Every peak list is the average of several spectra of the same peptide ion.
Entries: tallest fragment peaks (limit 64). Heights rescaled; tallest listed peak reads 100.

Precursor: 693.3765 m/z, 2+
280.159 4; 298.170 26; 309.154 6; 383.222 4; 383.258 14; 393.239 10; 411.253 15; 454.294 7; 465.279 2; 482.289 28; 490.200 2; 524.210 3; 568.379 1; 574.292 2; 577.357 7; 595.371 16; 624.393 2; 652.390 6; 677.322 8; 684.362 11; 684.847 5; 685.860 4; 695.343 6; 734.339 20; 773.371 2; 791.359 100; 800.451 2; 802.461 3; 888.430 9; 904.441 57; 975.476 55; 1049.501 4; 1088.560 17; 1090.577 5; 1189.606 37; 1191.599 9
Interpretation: PVTLALGGEEMIR
P(correct): 0.99
Formula: C60H104N16O19S; Calculated monoisotopic mass: 1384.7384 Da; Share of listed intensity explained: 87%; Stretches of unproven order: P1-V2, E9-R13
Marked peaks:
280.159 4 [b3-H2O]; 298.170 26 [b3]; 309.154 6 [?]; 383.222 4 [?]; 383.258 14 [a4]; 393.239 10 [b4-H2O]; 411.253 15 [b4]; 454.294 7 [a5]; 465.279 2 [?]; 482.289 28 [b5]; 490.200 2 [?]; 524.210 3 [?]; 568.379 1 [?]; 574.292 2 [?]; 577.357 7 [b6-H2O]; 595.371 16 [b6]; 624.393 2 [a7]; 652.390 6 [b7]; 677.322 8 [y5]; 684.362 11 [parent-H2O²⁺]; 684.847 5 [parent-NH3²⁺]; 685.860 4 [?]; 695.343 6 [?]; 734.339 20 [y6]; 773.371 2 [?]; 791.359 100 [y7]; 800.451 2 [?]; 802.461 3 [?]; 888.430 9 [?]; 904.441 57 [y8]; 975.476 55 [y9]; 1049.501 4 [?]; 1088.560 17 [y10]; 1090.577 5 [?]; 1189.606 37 [y11]; 1191.599 9 [?]

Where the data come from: Species of origin: Zea mays. Fragmentation technique: CID.